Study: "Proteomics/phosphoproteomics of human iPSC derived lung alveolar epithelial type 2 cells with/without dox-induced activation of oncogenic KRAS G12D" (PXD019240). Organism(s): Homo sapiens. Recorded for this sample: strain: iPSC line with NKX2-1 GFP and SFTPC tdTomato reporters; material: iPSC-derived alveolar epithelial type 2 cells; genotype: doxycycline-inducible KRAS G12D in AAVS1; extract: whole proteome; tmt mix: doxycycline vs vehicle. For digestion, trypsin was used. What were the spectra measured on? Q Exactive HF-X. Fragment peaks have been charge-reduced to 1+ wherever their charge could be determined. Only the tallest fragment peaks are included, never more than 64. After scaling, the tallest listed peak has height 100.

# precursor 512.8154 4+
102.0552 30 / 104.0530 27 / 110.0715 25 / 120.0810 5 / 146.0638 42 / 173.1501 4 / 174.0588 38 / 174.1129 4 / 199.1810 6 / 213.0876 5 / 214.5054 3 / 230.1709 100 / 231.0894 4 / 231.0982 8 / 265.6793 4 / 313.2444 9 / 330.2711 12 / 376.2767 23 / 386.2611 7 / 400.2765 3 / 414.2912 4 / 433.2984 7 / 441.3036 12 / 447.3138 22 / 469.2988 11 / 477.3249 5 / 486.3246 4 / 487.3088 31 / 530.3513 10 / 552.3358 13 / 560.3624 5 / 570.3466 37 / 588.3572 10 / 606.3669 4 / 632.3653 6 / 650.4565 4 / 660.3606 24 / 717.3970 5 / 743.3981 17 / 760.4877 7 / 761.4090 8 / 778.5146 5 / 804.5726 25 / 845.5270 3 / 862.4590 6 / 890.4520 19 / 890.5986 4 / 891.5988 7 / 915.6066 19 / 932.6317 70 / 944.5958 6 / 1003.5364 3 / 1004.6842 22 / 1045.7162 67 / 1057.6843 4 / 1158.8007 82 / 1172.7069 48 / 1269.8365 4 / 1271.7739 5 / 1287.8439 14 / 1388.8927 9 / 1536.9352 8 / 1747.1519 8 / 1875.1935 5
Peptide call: (ac)-MEK(tmt)TELIQK(tmt)AK(tmt) (prob. 99%)
Molecular formula: C83[13C]12H165N18[15N]3O25S
Precursor error: +0.2 ppm
Explained intensity: 73%
Backbone bonds with an ion: 9 of 10
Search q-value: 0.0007
Source protein: 14-3-3 protein theta (YWHAQ, P27348)
Organism: Homo sapiens
Order not shown by the fragments: E2-K3
Assigned peaks: y1 376.28 | y2 447.31 | y3 804.57 | y4 932.63 | y5 1045.72 | y6 1158.80 | y7 1287.84 | y8 1388.89 | y10 1875.19 | b1 174.06 | b3 660.36 | b4 761.41 | b5 890.45 | b6 1003.54 | y4-NH3 915.61 | y7-H2O 1269.84 | b4-H2O 743.40 | a1 146.06 | a3 632.37 | a5 862.46 | int. TE-H2O 213.09 | int. TE 231.10 | int. EK(tmt)-H2O 469.30 | int. QK(tmt) 486.32 | int. EK(tmt) 487.31 | int. EK(tmt)T-H2O 570.35 | int. EK(tmt)T 588.36 | int. EK(tmt)TE 717.40 | imm(E) 102.06 | imm(M) 104.05 | whole tag 230.17